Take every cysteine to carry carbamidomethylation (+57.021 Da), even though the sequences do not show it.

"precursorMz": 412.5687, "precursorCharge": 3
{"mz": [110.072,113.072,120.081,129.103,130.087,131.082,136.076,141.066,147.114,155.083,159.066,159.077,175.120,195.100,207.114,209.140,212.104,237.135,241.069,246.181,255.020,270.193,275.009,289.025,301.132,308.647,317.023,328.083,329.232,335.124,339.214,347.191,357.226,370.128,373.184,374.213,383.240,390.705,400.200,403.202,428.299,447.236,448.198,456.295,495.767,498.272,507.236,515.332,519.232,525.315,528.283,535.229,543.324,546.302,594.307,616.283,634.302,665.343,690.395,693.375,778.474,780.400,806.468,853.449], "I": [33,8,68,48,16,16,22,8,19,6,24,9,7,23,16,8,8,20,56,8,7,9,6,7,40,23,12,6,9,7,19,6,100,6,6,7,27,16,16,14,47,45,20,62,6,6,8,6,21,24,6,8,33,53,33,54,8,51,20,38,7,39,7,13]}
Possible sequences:
1) RISVSFYHVK	near certain, 99%
Mods: none | Neutral mass: 1234.684 Da | Order not fixed by the main ion series: R1-I2
Labelled peaks:
imm. H 110.072
imm. F 120.081
y1-H2O 129.103
y1-NH3 130.087
imm. Y 136.076
y1 147.114
int HV-CO 209.140
int HV 237.135
y2 246.181
b2 270.193
int YH 301.132
a3 329.232
b3-H2O 339.214
y5^2 347.191
b3 357.226
y3 383.240
y6^2 390.705
int YHV 400.200
a4 428.299
int FYH 448.198
b4 456.295
b8^2 495.767
a5 515.332
b5-H2O 525.315
int SFYH 535.229
b5 543.324
y4 546.302
b6 690.395
y5 693.375
y6 780.400
b7 853.449

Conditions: The sample originates from Homo sapiens. Ions fragmented via HCD.